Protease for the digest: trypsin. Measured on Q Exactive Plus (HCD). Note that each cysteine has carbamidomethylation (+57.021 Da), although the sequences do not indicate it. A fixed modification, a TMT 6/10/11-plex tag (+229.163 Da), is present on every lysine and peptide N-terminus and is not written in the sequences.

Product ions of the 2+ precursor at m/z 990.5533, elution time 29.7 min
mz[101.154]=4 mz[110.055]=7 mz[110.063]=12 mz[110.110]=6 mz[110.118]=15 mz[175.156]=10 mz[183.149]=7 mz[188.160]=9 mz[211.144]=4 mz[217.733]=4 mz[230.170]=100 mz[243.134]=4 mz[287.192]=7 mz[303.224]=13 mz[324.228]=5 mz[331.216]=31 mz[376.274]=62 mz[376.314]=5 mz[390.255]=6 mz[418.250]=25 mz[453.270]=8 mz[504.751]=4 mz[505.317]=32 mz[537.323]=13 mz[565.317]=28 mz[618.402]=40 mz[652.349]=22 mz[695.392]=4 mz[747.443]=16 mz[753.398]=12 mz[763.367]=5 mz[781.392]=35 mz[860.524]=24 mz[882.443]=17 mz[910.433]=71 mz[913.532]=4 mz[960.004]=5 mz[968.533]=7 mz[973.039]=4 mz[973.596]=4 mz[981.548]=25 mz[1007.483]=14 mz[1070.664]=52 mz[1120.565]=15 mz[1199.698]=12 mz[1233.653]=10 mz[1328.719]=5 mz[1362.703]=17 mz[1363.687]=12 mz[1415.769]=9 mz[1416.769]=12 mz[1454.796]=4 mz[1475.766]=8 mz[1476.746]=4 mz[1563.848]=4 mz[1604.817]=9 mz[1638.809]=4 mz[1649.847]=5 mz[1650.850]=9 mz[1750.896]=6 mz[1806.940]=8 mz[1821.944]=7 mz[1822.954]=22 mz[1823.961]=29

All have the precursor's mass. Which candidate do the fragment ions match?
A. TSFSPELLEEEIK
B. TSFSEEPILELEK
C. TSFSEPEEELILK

Candidate B. The matched b and y ions number 11 for A, 20 for B and 11 for C.

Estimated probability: 0.99
Fragment matches:
230.17: intact tag
910.43: b6
376.27: y1
1070.66: y7
618.40: y3
781.39: b5
505.32: y2
331.22: b1
565.32: b3
418.25: b2
981.55: precursor-H2O^2+
860.52: y5
652.35: b4
1362.70: b10
882.44: a6
747.44: y4
1120.57: b8
1007.48: b7
537.32: a3
303.22: a1
1199.70: y8
753.40: a5
1416.77: y10 isotope
1233.65: b9
1604.82: b12
1415.77: y10
1475.77: b11
453.27: internal EPIL
183.15: internal PI-CO
390.26: a2
324.23: internal PIL
695.39: internal PILELE
243.13: internal LE
211.14: internal PI